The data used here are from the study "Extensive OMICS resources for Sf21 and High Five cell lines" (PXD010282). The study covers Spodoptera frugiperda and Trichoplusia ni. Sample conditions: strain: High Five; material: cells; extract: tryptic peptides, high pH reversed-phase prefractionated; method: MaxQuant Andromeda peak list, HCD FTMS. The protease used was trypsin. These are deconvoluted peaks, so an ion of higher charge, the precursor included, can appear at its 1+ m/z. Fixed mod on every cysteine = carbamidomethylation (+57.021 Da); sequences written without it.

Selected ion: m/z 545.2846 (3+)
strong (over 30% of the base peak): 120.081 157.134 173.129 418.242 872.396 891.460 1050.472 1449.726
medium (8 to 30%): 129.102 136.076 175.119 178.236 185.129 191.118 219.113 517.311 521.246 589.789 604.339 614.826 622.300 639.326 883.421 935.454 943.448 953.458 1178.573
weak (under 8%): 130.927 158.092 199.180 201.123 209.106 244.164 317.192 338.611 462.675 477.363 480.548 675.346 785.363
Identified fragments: 157.134 (a2), 158.092 (y1-NH3), 173.129 (int VT-CO), 175.119 (y1), 185.129 (b2), 201.123 (int VT), 317.192 (y3), 418.242 (y4), 517.311 (y5), 589.789 (y11^2), 604.339 (y6), 639.326 (y12^2), 935.454 (y9), 1050.472 (y10), 1178.573 (y11), 1449.726 (y14)
Best hit: ALTAVKDDESSVTAAR
Assignment confidence: 99%
Close rivals: -
Elemental formula: C67H116N20O27; Theoretical neutral mass: 1632.8319 Da; Explained intensity: 55%; Backbone bonds with an ion: 10 of 15; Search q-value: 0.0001; Precursor neutral mass: 1632.832 Da; Residues whose order the peaks leave open: A1-L2, T3-A4, D8-S10